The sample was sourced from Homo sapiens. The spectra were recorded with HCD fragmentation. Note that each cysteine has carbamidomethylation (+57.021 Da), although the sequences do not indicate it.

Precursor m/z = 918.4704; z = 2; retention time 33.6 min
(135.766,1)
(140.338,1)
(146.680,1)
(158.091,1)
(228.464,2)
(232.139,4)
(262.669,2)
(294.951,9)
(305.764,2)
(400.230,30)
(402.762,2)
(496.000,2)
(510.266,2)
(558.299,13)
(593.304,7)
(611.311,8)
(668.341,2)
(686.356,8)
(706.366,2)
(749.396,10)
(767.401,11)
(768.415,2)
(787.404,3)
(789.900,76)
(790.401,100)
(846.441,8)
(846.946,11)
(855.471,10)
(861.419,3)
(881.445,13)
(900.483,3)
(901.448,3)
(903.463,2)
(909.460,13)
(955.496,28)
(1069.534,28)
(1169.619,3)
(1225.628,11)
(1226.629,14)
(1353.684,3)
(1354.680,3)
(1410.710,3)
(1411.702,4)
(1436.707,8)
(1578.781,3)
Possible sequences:
1. GSLPAGGAGVNPATQGTPAGR | very high, 99%
Elemental formula: C76H126N26O27; Calculated monoisotopic mass: 1834.9286 Da; Precursor mass error: -1.3 ppm; Matched intensity: 89%; Measured neutral mass: 1834.926 Da; Order not fixed by the main ion series: G1-S2, P4-A5, G7-A8, P12-A13, G16-T17, P18-A19, G20-R21
Annotation:
mz,ion
158.091,y1-NH3+
232.139,y2+
400.230,y4+
558.299,y6+
593.304,b8-H2O+
611.311,b8+
668.341,b9+
686.356,y7+
749.396,b10-H2O+
767.401,b10+
787.404,y8+
789.900,y18++
790.401,y18++ isotope
846.441,y19++
846.946,y19++ isotope
881.445,b11+
909.460,p-H2O++
955.496,y10+
1069.534,y11+
1225.628,y13+
1226.629,y13+ isotope
1353.684,y15+
1354.680,y15+ isotope
1410.710,y16+
1411.702,y16+ isotope
1436.707,b17+
1578.781,y18+